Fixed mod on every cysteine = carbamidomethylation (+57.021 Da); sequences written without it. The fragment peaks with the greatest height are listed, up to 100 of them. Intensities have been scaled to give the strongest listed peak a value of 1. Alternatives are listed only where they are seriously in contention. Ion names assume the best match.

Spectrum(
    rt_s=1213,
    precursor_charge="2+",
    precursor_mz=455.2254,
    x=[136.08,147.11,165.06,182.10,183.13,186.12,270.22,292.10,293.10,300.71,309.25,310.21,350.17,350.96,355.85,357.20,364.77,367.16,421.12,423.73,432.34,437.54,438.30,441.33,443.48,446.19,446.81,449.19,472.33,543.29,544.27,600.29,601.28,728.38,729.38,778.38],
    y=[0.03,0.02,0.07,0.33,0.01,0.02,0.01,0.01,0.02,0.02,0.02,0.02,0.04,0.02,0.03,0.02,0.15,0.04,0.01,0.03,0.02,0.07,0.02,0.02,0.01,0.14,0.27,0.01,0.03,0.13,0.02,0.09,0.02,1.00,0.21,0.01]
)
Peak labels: 728.38: b7, 182.10: y1, 729.38: b7 13C, 364.77: b7²⁺, 446.19: precursor-H2O²⁺, 543.29: b5, 600.29: b6, 165.06: y1-NH3, 350.17: y3-NH3, 367.16: y3, 136.08: Imm-Y, 472.33: b4, 310.21: y2, 544.27: b5 13C, 300.71: b6²⁺, 293.10: y2-NH3, 601.28: b6 13C, 270.22: b2
Candidate: RLSDAGQY
Confidence in the match: 99%
Alternatives: n/a
Chemical formula: C38H60N12O14 | Calculated monoisotopic mass: 908.4352 Da | Error: +1.2 ppm | Intensity explained: 79% | Bonds covered: 5 of 7 | Protein match: Polymeric immunoglobulin receptor (PIGR, P01833) | Position in protein: 211-218 | Protein's organism: Homo sapiens | Neutral mass: 908.436 Da

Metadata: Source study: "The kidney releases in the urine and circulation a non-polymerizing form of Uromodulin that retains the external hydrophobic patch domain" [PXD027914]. Origin (species): Homo sapiens. The sample: method: Orbitrap Fusion Lumos, chymotrypsin digest, CID. For digestion, chymotrypsin was used. The data were collected using CID fragmentation. The fragment scans are low resolution (about ±0.5 m/z).